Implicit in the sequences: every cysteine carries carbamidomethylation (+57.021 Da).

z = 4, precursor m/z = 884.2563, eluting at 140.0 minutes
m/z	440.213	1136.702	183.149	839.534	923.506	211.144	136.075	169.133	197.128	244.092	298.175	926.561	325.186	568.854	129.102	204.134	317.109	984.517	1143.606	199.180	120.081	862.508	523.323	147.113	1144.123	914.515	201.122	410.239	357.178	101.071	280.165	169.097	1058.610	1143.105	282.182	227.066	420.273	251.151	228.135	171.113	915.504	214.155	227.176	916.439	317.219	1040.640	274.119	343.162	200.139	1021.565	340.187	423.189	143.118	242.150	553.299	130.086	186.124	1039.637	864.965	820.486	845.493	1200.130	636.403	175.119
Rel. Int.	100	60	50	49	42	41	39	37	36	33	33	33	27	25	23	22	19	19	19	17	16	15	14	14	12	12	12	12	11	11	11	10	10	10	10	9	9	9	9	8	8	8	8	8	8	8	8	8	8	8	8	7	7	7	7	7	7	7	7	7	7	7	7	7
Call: VADGLGM(+15.99)KPVPKPIEPTVPVQDLPLSPALQLIGK - 0.90
Mods: oxidation on M7
Monoisotopic mass: 3532.9943 Da
Error: +0.5 ppm
Bond coverage: 13 of 33
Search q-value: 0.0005
Peaks accounted for:
101.071,immonium Q
129.102,y1-18
130.086,y1-17
143.118,a2
147.113,y1
171.113,b2
186.124,y2-18
204.134,y2
228.135,internal GLG
244.092,internal ADG
280.165,internal PTV-18
282.182,internal PAL
298.175,internal PTV
317.219,y3
325.186,internal PVQ
340.187,internal PIE
343.162,b4
357.178,internal QDL
410.239,internal PALQ
420.273,y8^2
440.213,internal PVQD
523.323,internal PALQL
553.299,internal PVQDL
568.854,y11^2
636.403,internal PALQLI
839.534,y8
864.965,b17-18^2
914.515,b18-18^2
923.506,b18^2
926.561,y9
984.517,b10
1021.565,b20^2
1039.637,y10
1040.640,y10+i
1136.702,y11
1143.105,b22^2
1143.606,b22^2+i

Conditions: The proteins were cleaved with trypsin. The mass spectrometer used was Q Exactive, with HCD as the fragmentation method.